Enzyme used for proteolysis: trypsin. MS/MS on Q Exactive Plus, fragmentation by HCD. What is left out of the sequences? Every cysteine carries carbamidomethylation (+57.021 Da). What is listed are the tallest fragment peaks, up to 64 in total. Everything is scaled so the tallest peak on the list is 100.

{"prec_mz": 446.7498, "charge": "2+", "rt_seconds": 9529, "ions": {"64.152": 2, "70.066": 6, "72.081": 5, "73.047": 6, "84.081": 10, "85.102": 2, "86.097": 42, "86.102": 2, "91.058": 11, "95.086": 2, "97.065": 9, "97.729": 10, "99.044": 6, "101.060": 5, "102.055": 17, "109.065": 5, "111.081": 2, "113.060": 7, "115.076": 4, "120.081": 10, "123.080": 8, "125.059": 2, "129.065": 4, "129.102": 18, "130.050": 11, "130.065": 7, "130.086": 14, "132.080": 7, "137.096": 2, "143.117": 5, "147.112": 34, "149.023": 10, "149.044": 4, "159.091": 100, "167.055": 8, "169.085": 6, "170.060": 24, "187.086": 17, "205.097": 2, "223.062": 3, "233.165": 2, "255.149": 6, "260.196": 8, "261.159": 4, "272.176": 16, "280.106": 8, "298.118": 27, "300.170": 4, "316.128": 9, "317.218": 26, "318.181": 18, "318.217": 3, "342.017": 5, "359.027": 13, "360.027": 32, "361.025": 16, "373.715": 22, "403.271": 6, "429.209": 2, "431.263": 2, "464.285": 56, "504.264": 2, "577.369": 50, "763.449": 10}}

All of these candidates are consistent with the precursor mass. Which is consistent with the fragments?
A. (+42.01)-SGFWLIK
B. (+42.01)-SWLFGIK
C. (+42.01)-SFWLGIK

The answer is (+42.01)-SWLFGIK, option B. How many b and y ions does each candidate match? 4 for A, 9 for B and 5 for C.

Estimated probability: 99%
Interpreted peaks: {"Imm-W": 159.09, "y4": 464.29, "y5": 577.37, "Imm-L/I": 86.10, "y1": 147.11, "b2-18": 298.12, "y3": 317.22, "y6-17(2+)": 373.72, "y1-18": 129.10, "internal-LFG": 318.18, "a1": 102.06, "internal-WL-28": 272.18, "y1-17": 130.09, "b1": 130.05, "y6": 763.45, "Imm-K-17": 84.08, "Imm-F": 120.08, "b2": 316.13, "y2": 260.20, "internal-WL": 300.17, "internal-LF": 261.16, "internal-LF-28": 233.17, "b3": 429.21, "internal-FG": 205.10, "internal-LFGI": 431.26}